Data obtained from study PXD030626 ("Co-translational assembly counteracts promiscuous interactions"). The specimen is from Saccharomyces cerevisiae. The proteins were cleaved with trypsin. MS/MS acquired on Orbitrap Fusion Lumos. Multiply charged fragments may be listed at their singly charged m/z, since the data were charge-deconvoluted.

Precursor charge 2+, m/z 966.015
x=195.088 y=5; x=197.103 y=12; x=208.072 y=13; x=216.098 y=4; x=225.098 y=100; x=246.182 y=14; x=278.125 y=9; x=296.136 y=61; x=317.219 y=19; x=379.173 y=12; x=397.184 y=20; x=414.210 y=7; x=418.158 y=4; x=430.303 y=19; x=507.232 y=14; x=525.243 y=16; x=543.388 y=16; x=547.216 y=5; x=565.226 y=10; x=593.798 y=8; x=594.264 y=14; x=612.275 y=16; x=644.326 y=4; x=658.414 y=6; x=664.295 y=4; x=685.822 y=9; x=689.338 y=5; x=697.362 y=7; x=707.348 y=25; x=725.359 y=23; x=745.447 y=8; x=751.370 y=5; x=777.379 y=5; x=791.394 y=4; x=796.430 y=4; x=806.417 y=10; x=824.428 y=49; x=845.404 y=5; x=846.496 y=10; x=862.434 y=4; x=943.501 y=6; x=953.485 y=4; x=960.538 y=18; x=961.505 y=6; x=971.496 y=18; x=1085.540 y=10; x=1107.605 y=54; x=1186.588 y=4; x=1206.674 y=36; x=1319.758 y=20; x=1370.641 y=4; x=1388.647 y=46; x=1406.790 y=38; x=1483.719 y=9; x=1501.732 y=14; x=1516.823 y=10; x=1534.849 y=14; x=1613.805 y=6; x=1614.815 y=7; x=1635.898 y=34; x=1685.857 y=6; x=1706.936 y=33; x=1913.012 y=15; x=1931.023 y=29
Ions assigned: 246.182 -> y2, 317.219 -> y3, 430.303 -> y4, 543.388 -> y5, 658.414 -> y6, 745.447 -> y7, 846.496 -> y8, 960.538 -> y9, 1107.605 -> y10, 1206.674 -> y11, 1319.758 -> y12, 1406.790 -> y13, 1534.849 -> y14, 1635.898 -> y15, 1706.936 -> y16, 225.098 -> b2, 296.136 -> b3, 397.184 -> b4, 525.243 -> b5, 612.275 -> b6, 725.359 -> b7, 824.428 -> b8, 971.496 -> b9, 1085.540 -> b10, 1186.588 -> b11, 593.798 -> b11++, 1388.647 -> b13, 1501.732 -> b14, 751.370 -> b14++, 1614.815 -> b15, 1685.857 -> b16, 278.125 -> b3-H2O, 379.173 -> b4-H2O, 507.232 -> b5-H2O, 594.264 -> b6-H2O, 707.348 -> b7-H2O, 806.417 -> b8-H2O, 953.485 -> b9-H2O, 1370.641 -> b13-H2O, 685.822 -> b13-H2O++, 1483.719 -> b14-H2O, 197.103 -> a2, 697.362 -> a7, 796.430 -> a8, 943.501 -> a9, 1931.023 -> prec, 216.098 -> QS internal, 418.158 -> NTSD internal
Possible identities:
1) SHATQSLVFNTSDILAVK (confident, 99%)
Mods: none
Formula: C85H139N23O28
Calculated mass: 1930.0160 Da
Intensity explained: 90%
Cleavages seen: 15 of 17
Protein: ATP-dependent 6-phosphofructokinase subunit beta (PFK2, P16862)
Measured neutral mass: 1930.015 Da
Order not shown by the fragments: S1-H2, V17-K18